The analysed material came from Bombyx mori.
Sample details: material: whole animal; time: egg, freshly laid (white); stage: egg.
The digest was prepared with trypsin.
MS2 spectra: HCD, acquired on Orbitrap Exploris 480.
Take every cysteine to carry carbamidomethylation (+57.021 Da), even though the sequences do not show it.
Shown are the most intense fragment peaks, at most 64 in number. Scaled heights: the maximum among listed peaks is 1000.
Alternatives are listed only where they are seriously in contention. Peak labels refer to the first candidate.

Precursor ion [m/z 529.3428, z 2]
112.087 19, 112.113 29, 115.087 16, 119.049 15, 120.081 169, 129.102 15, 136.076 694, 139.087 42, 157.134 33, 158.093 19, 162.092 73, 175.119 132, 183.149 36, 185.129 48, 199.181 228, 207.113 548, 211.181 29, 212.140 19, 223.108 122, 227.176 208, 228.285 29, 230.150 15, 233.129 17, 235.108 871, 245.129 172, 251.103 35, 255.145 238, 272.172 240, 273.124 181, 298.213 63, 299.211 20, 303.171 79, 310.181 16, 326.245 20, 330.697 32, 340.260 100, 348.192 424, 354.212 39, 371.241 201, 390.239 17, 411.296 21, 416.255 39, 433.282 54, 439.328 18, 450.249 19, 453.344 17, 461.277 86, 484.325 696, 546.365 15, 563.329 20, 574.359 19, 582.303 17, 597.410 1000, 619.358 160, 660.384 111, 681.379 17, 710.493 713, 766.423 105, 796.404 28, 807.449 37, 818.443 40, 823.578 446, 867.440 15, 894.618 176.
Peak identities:
y(1)	175.12
y(2)	272.17
y(3)	371.24
y(4)	484.33
y(5)	597.41
y(5)++	299.21
y(6)	710.49
y(7)	823.58
y(8)	894.62
b(2)	235.11
b(3)	348.19
b(4)	461.28
b(5)	574.36
y(1)-NH3	158.09
y(2)-NH3	255.15
y(3)-NH3	354.21
a(2)	207.11
a(4)	433.28
a(5)	546.37
int(AL-CO)	157.13
int(AL)	185.13
int(LL-CO)	199.18
int(LL)	227.18
int(ALL)	298.21
int(ILV)	326.25
int(LLI)	340.26
int(ALLI)	411.30
int(LILV)	439.33
int(LLIL)	453.34
R-NH3 immonium	112.09
Y immonium	136.08
Best hit: YALLILVPR (very strong, 99%)
Mods: none; Theoretical neutral mass: 1056.6696 Da; Share of listed intensity explained: 81%; Backbone bonds with an ion: 8 of 8; Protein: Serpin-10 (100272175, C0J8G0); Location: 352-360; Neutral mass: 1056.671 Da